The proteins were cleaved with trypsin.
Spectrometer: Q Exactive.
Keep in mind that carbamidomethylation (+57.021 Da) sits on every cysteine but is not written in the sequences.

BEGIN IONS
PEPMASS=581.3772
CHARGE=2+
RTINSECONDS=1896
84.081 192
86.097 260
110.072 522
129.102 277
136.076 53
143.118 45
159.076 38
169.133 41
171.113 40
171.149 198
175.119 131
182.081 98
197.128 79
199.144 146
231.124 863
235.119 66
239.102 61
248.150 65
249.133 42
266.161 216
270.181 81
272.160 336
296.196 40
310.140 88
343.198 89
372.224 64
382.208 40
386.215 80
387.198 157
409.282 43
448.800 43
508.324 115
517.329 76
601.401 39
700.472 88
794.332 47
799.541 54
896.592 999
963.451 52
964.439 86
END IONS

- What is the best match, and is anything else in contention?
  KHPVVLVLTR, 0.99

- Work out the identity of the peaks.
  84.081: Imm-K-NH3
86.097: Imm-L/I
110.072: Imm-H
169.133: PV-CO internal
171.149: VV-CO internal
175.119: y1
197.128: PV internal
199.144: VV internal
235.119: HP internal
248.150: b2-H2O
249.133: b2-NH3
266.161: b2
296.196: PVV internal
372.224: y3-NH3
409.282: PVVL internal
448.800: y8++
508.324: y9-H2O++
517.329: y9++
601.401: y5
700.472: y6
799.541: y7
896.592: y8

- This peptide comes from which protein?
  Transketolase (tkt, Q1CVV7), residues 526 to 535.

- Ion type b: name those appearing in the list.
  b2.